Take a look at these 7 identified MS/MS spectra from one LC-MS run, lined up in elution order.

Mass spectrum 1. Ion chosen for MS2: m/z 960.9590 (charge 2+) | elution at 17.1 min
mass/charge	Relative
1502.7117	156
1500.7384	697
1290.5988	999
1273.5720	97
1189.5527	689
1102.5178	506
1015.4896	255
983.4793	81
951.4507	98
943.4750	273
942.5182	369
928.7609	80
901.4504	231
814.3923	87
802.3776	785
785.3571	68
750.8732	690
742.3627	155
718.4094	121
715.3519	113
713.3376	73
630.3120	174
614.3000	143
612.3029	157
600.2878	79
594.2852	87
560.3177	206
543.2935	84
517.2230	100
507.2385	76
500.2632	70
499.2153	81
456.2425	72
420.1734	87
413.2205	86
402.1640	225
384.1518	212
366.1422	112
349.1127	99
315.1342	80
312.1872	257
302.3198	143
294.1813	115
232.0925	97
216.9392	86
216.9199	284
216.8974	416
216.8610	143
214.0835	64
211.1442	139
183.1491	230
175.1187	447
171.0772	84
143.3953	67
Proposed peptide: TSSGSPITSSNVSTNSTHR selected as M+1
How sure: 99%
Other contenders: n/a
Interpreted peaks: b2-H2O at 171.0772; y1 at 175.1187; internal-PI-CO at 183.1491; internal-PI at 211.1442; internal-SSG-H2O at 214.0835; internal-SSG at 232.0925; b4-H2O at 315.1342; b5-H2O at 402.1640; y3 at 413.2205; b5 at 420.1734; b6-H2O at 499.2153; y4 at 500.2632; b6 at 517.2230; b7-H2O at 612.3029; y5 at 614.3000; b7 at 630.3120; b8-H2O at 713.3376; y6 at 715.3519; y14-NH3^2 at 742.3627; y14^2 at 750.8732; y7-NH3 at 785.3571; y7 at 802.3776; y16-NH3^2 at 814.3923; y8 at 901.4504; precursor-H2O^2 at 951.4507; y9 at 1015.4896; y10 at 1102.5178; y11 at 1189.5527; y12-NH3 at 1273.5720; y12 at 1290.5988; y14 at 1500.7384

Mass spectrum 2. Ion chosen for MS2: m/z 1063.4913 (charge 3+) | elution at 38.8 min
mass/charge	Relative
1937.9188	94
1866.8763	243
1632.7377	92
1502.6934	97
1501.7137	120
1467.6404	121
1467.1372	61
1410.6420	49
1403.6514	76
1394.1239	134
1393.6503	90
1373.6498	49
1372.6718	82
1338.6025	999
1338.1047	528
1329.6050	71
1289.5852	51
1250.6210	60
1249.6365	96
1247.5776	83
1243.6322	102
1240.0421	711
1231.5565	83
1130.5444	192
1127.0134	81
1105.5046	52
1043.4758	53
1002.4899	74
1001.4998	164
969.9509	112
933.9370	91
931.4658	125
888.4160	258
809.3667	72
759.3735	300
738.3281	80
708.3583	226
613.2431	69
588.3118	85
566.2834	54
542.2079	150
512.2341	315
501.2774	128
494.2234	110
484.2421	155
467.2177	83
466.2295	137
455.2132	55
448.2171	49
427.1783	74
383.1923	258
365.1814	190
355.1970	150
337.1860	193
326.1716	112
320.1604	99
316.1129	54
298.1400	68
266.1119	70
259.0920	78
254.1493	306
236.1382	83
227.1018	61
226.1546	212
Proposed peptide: GPVEEPVPEAEDAPHMEEIEIEGNSPQTR selected as M+2
How sure: 99%
Other contenders: n/a
Interpreted peaks: a3 at 226.1546; internal-EP at 227.1018; b3-H2O at 236.1382; b3 at 254.1493; internal-EE at 259.0920; internal-PEA at 298.1400; internal-AED at 316.1129; internal-PVE at 326.1716; a4 at 355.1970; b4-H2O at 365.1814; b4 at 383.1923; internal-PVEE at 455.2132; a5 at 484.2421; b5-H2O at 494.2234; y4 at 501.2774; b5 at 512.2341; internal-PEAED at 542.2079; y5 at 588.3118; internal-PEAEDA at 613.2431; b7 at 708.3583; y7 at 759.3735; y8 at 888.4160; y16^2 at 933.9370; y9 at 1001.4998; y20^2 at 1127.0134; y10 at 1130.5444; b12-H2O at 1231.5565; y22^2 at 1240.0421; y11 at 1243.6322; y23^2 at 1289.5852; y24-NH3^2 at 1329.6050; y24^2 at 1338.1047; y24^2 iso1 at 1338.6025; y12 at 1372.6718; y25-H2O^2 at 1393.6503; y25-NH3^2 at 1394.1239; y26^2 at 1467.1372; y26^2 iso1 at 1467.6404; y13 at 1501.7137; y14 at 1632.7377; y16 at 1866.8763; y17 at 1937.9188

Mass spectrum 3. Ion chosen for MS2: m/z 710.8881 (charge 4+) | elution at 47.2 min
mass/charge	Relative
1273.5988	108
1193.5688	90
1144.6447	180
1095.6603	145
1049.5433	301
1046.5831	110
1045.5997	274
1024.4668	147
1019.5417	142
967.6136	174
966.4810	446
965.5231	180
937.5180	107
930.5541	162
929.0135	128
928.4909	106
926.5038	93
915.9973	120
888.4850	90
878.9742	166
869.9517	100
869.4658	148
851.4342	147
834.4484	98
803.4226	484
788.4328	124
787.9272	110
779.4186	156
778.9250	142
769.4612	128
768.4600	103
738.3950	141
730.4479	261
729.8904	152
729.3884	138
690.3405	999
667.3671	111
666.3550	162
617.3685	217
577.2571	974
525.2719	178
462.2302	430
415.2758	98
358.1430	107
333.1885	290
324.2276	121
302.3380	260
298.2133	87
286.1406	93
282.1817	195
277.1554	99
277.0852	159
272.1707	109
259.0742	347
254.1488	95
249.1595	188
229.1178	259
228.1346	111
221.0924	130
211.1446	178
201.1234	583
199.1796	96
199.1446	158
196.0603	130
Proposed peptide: LSVPLLVVHKGEESQGTVYLLDETGR selected as M+1
How sure: 85%
Other contenders: n/a
Interpreted peaks: b2 at 201.1234; b3-H2O at 282.1817; internal-PLL at 324.2276; y3 at 333.1885; y4 at 462.2302; y5 at 577.2571; y6 at 690.3405; y7 at 803.4226; b17-H2O^2 at 878.9742; b18-NH3^2 at 929.0135; b18^2 at 937.5180; y8 at 966.4810

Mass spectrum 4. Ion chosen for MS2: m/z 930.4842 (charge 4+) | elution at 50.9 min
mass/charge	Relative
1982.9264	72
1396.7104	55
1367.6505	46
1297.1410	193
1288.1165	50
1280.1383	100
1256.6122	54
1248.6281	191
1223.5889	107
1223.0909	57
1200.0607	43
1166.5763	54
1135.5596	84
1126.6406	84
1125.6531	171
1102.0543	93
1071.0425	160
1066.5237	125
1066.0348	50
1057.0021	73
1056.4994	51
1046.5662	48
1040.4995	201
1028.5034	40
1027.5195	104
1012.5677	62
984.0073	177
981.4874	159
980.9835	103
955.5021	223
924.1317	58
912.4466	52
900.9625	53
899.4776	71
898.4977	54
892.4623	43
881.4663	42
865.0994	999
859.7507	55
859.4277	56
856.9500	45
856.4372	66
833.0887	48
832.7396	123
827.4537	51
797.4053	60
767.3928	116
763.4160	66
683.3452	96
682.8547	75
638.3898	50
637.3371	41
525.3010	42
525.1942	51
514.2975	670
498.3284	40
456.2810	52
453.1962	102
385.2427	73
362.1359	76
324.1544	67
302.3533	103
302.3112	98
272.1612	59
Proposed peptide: IISALASIENLPPEESSGPTADTSLAISRPADPLER selected as M+1
How sure: 90%
Other contenders: n/a
Interpreted peaks: internal-ISA at 272.1612; internal-PPE at 324.1544; b4 at 385.2427; internal-PPEE at 453.1962; b5 at 498.3284; y4 at 514.2975; y18^3 at 637.3371; b7-H2O at 638.3898; y6-NH3 at 683.3452; y14^2 at 763.4160; y7 at 797.4053; y24^3 at 832.7396; y16^2 at 856.4372; y25^3 at 865.0994; y18^2 at 955.5021; y19^2 at 984.0073; b10 at 1012.5677; y20^2 at 1027.5195; y21^2 at 1071.0425; b11 at 1125.6531; y22^2 at 1135.5596; y24^2 at 1248.6281; y25-H2O^2 at 1288.1165; y25^2 at 1297.1410

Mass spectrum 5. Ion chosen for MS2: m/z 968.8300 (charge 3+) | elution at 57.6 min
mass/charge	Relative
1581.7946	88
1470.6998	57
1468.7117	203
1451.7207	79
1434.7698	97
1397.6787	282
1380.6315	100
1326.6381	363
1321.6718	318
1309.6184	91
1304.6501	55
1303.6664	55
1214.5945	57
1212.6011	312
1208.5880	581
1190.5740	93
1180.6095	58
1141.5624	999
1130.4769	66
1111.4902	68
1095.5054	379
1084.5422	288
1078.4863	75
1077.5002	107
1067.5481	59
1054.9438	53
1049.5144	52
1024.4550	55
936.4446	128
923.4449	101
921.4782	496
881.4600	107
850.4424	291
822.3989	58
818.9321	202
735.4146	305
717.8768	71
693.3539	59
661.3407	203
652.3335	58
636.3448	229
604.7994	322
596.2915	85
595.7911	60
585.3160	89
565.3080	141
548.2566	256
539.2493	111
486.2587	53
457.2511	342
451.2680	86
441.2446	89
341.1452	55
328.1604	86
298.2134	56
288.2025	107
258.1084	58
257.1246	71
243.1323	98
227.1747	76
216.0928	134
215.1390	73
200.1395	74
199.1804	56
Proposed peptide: EIVSHNNETALILAANAGYADVANYLR selected as M+2
How sure: 99%
Other contenders: n/a
Interpreted peaks: internal-LI-CO at 199.1804; a2 at 215.1390; internal-LI at 227.1747; b2 at 243.1323; internal-AAN at 257.1246; y2 at 288.2025; internal-ALI at 298.2134; internal-AANA at 328.1604; y3 at 451.2680; b10-H2O^2 at 539.2493; b10^2 at 548.2566; y4 at 565.3080; b11-H2O^2 at 595.7911; b11-H2O^2 iso1 at 596.2915; b11^2 at 604.7994; y5 at 636.3448; b12-H2O^2 at 652.3335; b12^2 at 661.3407; b13^2 at 717.8768; y6 at 735.4146; y7 at 850.4424; b17^2 at 881.4600; y8 at 921.4782; b10-H2O at 1077.5002; b10-NH3 at 1078.4863; y9 at 1084.5422; b10 at 1095.5054; y10 at 1141.5624; b11-H2O at 1190.5740; b11 at 1208.5880; y11 at 1212.6011; b12-H2O at 1303.6664; b12-NH3 at 1304.6501; y12-NH3 at 1309.6184; b12 at 1321.6718; y12 at 1326.6381; y13 at 1397.6787; b13 at 1434.7698; y14 at 1468.7117; y15 at 1581.7946

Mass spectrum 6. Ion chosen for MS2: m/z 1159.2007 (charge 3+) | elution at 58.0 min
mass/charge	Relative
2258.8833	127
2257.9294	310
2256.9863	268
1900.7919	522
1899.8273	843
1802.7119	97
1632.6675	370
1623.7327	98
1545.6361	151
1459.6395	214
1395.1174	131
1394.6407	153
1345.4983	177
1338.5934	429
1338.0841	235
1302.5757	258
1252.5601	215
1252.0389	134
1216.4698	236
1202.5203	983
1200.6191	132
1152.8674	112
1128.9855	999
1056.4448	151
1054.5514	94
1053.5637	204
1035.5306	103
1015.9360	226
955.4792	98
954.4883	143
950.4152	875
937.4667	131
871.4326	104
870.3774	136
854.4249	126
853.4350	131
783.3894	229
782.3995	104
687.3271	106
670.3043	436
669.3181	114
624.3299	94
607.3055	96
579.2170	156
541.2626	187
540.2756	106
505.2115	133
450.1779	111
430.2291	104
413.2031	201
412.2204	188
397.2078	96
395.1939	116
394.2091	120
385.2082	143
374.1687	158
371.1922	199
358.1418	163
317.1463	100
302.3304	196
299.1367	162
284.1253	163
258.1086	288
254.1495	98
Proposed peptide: QTSIQELATVFPEMPGLSSLEC[Carbamidomethyl]GEYKEC[Carbamidomethyl]DR selected as M+1
How sure: 99%
Other contenders: n/a
Interpreted peaks: internal-QE at 258.1086; b3-H2O at 299.1367; b3 at 317.1463; internal-PEM at 358.1418; internal-IQE at 371.1922; internal-FPE at 374.1687; b4-H2O at 412.2204; b4-NH3 at 413.2031; b4 at 430.2291; y3 at 450.1779; internal-FPEM at 505.2115; b5-H2O at 540.2756; b5-NH3 at 541.2626; y4 at 579.2170; b6-H2O at 669.3181; b6-NH3 at 670.3043; b6 at 687.3271; b7-H2O at 782.3995; b7-NH3 at 783.3894; b8-H2O at 853.4350; b8-NH3 at 854.4249; y6 at 870.3774; y16^2 at 950.4152; b9-H2O at 954.4883; b9-NH3 at 955.4792; y17^2 at 1015.9360; b10-H2O at 1053.5637; b10-NH3 at 1054.5514; y8 at 1056.4448; y19^2 at 1128.9855; precursor-H2O^3 at 1152.8674; b11-H2O at 1200.6191; y20^2 at 1202.5203; y9 at 1216.4698; y21^2 at 1252.0389; y22^2 at 1302.5757; y23^2 at 1338.0841; y23^2 iso1 at 1338.5934; y24^2 at 1394.6407; y12 at 1545.6361; y13 at 1632.6675; y16 at 1899.8273

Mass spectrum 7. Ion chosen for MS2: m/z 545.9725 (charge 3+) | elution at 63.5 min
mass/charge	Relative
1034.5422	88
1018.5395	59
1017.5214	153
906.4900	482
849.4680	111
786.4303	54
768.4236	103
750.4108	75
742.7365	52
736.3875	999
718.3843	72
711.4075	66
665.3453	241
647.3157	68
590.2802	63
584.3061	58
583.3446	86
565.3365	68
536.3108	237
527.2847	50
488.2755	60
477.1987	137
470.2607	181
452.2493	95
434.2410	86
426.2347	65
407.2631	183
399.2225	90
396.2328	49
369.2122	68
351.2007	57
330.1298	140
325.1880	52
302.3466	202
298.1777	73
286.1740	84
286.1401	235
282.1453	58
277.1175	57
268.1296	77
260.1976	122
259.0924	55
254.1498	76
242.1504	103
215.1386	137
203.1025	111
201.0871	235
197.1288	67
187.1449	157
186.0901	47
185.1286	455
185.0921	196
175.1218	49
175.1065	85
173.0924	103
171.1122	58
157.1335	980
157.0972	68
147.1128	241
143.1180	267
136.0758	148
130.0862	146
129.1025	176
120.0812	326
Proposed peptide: ALTTTLQGIAEEFLK selected as M+1
How sure: 99%
Other contenders: n/a
Interpreted peaks: F immonium at 120.0812; y1-H2O at 129.1025; y1-NH3 at 130.0862; internal-GI-CO at 143.1180; y1 at 147.1128; a2 at 157.1335; internal-GI at 171.1122; internal-AE-CO at 173.0924; internal-TT-CO at 175.1065; internal-TT-H2O at 185.0921; b2 at 185.1286; internal-LT-CO at 187.1449; internal-LT-H2O at 197.1288; internal-AE at 201.0871; internal-TT at 203.1025; internal-LT at 215.1386; internal-LQ at 242.1504; internal-EE at 259.0924; y2 at 260.1976; internal-EF at 277.1175; b3 at 286.1740; internal-AEE at 330.1298; b4-H2O at 369.2122; y3 at 407.2631; b5-H2O at 470.2607; internal-AEEF at 477.1987; b5 at 488.2755; y4 at 536.3108; b6-H2O at 583.3446; y5 at 665.3453; b7-H2O at 711.4075; y6-H2O at 718.3843; y6 at 736.3875; b8-H2O at 768.4236; b8 at 786.4303; y7 at 849.4680; y8 at 906.4900; y9-NH3 at 1017.5214; y9 at 1034.5422

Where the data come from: This one is from Giardia duodenalis assemblage B. Sample conditions: strain: WBC6; material: trophozoites; genotype: wild type (untransfected); medium: modified TYI-S-33. Cleavage enzyme: trypsin. Which instrument and fragmentation? Q Exactive HF and HCD.